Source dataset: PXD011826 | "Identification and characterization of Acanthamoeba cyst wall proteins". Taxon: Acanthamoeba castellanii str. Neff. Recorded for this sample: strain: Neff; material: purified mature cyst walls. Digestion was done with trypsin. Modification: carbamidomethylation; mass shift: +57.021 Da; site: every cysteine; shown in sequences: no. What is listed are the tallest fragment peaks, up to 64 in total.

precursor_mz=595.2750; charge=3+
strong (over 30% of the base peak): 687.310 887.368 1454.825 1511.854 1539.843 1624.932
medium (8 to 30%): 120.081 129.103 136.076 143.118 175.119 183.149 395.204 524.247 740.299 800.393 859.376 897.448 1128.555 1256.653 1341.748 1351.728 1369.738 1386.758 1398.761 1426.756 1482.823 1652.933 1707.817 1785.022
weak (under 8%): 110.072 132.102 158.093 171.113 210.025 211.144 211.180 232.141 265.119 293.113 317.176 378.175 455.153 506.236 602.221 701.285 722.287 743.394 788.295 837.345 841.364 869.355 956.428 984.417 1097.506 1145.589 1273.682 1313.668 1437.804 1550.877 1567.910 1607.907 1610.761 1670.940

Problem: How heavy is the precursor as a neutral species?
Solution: 1782.803 Da, where the mass equals 3 times (m/z − 1.00728).

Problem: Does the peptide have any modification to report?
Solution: None.

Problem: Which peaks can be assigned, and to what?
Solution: y1 +R = 175.119; y2 +G = 232.141; y3 +Y = 395.204; y4 +E = 524.247; y5 +Y = 687.310; y6 +L = 800.393; y7 +P = 897.448; b6 = 740.299; b7 +F = 887.368; b8 +P = 984.417; b9 +L = 1097.506; y1-NH3 = 158.093; y3-NH3 = 378.175; y4-H2O = 506.236; b6-H2O = 722.287; b7-H2O = 869.355; a7 = 859.376; a8 = 956.428; int(SHDD) = 455.153; immonium H = 110.072; immonium F = 120.081; immonium Y = 136.076

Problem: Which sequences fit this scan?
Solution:
  VWSHDDFPLYEYGR: very strong, 99%